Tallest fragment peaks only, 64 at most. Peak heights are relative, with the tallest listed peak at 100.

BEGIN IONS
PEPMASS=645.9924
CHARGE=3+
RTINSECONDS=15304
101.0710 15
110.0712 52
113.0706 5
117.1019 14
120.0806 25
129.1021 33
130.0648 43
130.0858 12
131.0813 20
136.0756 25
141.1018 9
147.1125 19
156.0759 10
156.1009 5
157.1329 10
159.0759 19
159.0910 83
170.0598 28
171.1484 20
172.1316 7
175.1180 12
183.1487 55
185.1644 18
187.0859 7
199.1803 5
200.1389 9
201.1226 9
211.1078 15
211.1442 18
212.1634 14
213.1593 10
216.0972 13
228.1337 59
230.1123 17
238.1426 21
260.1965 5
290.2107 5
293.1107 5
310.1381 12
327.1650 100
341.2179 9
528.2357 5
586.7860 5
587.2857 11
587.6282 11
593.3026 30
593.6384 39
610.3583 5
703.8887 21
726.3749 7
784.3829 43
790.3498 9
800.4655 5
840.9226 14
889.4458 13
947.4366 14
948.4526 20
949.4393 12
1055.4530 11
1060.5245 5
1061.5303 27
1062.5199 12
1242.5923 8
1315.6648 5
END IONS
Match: GTPLSQAIIHQYYHPPN
ID confidence: 0.90
Also possible: none
Mods: none
Molecular formula: C89H130N24O25
Bond coverage: 7 of 16
Protein: Inner centromere protein (INCENP, Q9NQS7)
Species: Homo sapiens
Marked peaks: 101.0710: imm(Q) | 110.0712: imm(H) | 131.0813: a2 | 136.0756: imm(Y) | 159.0759: b2 | 228.1337: a3 | 230.1123: y2 | 310.1381: y3-NH3 | 327.1650: y3 | 528.2357: y8²⁺ | 593.3026: y15³⁺ | 593.6384: y15³⁺ iso1 | 784.3829: y13²⁺ | 790.3498: y6 | 840.9226: y14²⁺ | 889.4458: y15²⁺

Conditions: Material from Homo sapiens was analysed. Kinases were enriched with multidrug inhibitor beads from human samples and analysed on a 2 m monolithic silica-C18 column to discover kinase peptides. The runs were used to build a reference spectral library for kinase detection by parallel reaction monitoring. Recorded for this sample: extract: multidrug inhibitor bead kinase enrichment; method: 2 m monolithic silica-C18 column, Q Exactive. Fragmentation mode: HCD.